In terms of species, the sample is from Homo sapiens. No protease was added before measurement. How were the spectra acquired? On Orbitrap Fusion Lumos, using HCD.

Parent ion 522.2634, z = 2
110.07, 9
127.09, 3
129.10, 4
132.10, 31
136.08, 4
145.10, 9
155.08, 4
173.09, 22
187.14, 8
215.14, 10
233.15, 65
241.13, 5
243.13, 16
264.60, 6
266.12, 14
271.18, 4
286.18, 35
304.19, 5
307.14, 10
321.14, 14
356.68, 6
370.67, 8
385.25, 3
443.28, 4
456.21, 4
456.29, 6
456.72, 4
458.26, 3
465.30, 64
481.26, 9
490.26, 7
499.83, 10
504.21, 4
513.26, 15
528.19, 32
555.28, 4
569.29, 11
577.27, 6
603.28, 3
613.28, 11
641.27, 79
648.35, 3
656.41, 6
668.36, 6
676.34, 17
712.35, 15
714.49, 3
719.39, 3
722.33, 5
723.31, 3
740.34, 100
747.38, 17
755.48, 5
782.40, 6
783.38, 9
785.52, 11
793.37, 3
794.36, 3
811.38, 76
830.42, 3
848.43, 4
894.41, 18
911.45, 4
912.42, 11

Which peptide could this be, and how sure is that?
HQM[Oxidation]DLVATL
Reliability: high

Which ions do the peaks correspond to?
* 132.10 = y1
* 233.15 = y2
* 304.19 = y3
* 266.12 = b2
* 528.19 = b4
* 264.60 = b4²⁺
* 641.27 = b5
* 321.14 = b5²⁺
* 740.34 = b6
* 370.67 = b6²⁺
* 811.38 = b7
* 912.42 = b8
* 456.72 = b8²⁺
* 215.14 = y2-H2O
* 286.18 = y3-H2O
* 385.25 = y4-H2O
* 577.27 = b5-CH4SO
* 676.34 = b6-CH4SO
* 722.33 = b6-H2O
* 723.31 = b6-NH3
* 747.38 = b7-CH4SO
* 793.37 = b7-H2O
* 794.36 = b7-NH3
* 848.43 = b8-CH4SO
* 894.41 = b8-H2O
* 613.28 = a5
* 712.35 = a6
* 783.38 = a7
* 513.26 = parent-H2O²⁺
* 145.10 = int. AT-CO
* 155.08 = int. AT-H2O
* 173.09 = int. AT
* 504.21 = int. QM[Oxidation]DL
* 110.07 = imm H
Further peaks fit a co-eluting peptide: TRATILVRL (2+), giving b6 656.41, y6 714.49, b7 755.48, y7 785.52